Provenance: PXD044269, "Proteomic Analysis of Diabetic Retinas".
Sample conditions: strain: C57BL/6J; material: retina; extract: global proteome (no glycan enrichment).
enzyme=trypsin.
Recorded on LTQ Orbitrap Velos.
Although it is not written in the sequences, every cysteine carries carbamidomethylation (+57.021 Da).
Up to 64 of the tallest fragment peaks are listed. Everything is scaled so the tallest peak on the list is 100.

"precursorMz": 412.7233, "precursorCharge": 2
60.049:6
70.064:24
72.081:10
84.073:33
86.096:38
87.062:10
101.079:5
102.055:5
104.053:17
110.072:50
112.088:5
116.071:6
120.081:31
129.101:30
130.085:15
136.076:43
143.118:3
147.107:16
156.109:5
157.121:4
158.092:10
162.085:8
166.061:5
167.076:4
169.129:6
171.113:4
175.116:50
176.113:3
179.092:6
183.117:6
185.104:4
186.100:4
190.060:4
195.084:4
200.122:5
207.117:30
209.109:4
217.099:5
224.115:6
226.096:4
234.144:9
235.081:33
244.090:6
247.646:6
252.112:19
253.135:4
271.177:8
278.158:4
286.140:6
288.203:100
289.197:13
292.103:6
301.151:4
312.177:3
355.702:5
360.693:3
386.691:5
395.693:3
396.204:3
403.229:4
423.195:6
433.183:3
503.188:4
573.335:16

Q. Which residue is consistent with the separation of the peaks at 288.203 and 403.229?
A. A gap of 115.026 fits aspartate (D), residue mass 115.027.

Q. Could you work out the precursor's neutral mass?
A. Applying (m/z − 1.00728) × 2 yields 823.432 Da.

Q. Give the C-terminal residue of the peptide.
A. R, that is, arginine.

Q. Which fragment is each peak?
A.
y1	175.116
y2	288.203
y3	403.229
y5	573.335
y6++	355.702
b2	252.112
y1-NH3	158.092
y2-NH3	271.177
b2-NH3	235.081
b3-NH3	292.103
a2	224.115
int. GL-CO	143.118
int. GL	171.113
int. GLD	286.140
immonium L/I	86.096
immonium H	110.072
immonium R-NH3	112.088

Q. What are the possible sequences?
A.
  NHGLDLR - 0.99

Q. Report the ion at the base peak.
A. mz=288.203; ion=y2; description=the last 2 residues (LR), charge 1+